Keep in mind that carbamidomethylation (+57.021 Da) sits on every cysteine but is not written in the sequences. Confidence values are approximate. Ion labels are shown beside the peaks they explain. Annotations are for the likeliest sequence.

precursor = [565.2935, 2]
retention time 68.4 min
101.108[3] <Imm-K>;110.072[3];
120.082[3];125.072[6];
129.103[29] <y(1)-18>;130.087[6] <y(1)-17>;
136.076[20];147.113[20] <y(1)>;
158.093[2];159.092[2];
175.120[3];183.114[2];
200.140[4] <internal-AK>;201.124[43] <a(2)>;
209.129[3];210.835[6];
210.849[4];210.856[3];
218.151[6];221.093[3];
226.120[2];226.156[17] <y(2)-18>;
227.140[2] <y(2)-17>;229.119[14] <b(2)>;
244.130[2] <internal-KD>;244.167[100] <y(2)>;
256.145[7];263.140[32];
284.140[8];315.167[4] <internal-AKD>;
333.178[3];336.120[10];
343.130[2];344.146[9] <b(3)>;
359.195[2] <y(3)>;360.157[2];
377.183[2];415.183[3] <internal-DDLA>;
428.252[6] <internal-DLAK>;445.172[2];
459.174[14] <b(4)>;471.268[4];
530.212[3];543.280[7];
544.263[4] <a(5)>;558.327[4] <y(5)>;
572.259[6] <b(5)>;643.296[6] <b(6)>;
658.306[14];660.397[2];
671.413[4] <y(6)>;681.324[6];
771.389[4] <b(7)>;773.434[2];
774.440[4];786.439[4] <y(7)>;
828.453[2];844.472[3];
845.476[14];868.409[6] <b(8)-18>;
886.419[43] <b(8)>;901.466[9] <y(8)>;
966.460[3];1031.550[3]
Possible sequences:
#1 DLDDLAKDPK | 0.99
Mods: none
Precursor error: +5.5 ppm
Share of listed intensity explained: 64%
Cleavages seen: 8 of 9
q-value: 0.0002
Measured neutral mass: 1128.572 Da
Order not shown by the fragments: D1-L2

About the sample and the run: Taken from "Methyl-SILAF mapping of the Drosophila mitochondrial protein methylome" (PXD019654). Sample: Drosophila melanogaster. Proteolysis was carried out with trypsin. Frag. method: HCD.